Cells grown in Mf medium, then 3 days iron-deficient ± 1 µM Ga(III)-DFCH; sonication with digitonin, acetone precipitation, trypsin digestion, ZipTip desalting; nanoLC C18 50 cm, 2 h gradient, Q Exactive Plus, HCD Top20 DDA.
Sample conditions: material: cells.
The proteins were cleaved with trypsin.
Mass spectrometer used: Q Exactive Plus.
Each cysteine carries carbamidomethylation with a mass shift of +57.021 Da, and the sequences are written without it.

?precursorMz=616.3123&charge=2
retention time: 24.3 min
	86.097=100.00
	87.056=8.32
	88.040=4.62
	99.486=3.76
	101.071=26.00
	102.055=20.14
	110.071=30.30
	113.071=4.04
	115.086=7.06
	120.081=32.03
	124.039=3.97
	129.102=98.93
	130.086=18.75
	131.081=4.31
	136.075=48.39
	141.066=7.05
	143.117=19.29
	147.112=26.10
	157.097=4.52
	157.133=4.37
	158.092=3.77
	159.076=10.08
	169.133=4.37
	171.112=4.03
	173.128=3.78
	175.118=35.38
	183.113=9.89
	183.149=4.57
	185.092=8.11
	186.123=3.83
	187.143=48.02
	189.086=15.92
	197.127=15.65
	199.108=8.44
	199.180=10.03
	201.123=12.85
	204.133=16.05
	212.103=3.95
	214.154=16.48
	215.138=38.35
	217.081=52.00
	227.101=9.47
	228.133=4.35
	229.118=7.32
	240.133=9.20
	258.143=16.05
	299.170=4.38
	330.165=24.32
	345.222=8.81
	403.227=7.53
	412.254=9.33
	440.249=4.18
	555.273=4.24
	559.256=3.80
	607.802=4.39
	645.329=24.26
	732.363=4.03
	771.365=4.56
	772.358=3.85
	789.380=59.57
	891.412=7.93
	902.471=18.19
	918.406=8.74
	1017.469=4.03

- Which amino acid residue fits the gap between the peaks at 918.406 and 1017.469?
  Delta = 99.063; match: valine (V) (residue mass 99.068).

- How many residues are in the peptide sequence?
  Number of residues: 12.

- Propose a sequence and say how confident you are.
  1) TLVEN[Deamidated]GDVAQGK - 95%

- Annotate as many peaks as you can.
  147.112,y1+ +K
204.133,y2+ +G
403.227,y4+ +AQ
789.380,y8+
918.406,y9+ +E
1017.469,y10+ +V
215.138,b2+ +TL
129.102,y1-H2O+
130.086,y1-NH3+
186.123,y2-H2O+
771.365,y8-H2O+
197.127,b2-H2O+
187.143,a2+
607.802,parent-NH3++
299.170,VAQ internal
86.097,immonium L/I
88.040,immonium D
101.071,immonium Q
102.055,immonium E

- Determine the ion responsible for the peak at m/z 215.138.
  At m/z 215.138 the ion is b2+, which denotes the first 2 residues (TL), charge 1+.

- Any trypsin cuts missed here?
  Zero missed sites.

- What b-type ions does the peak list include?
  b2.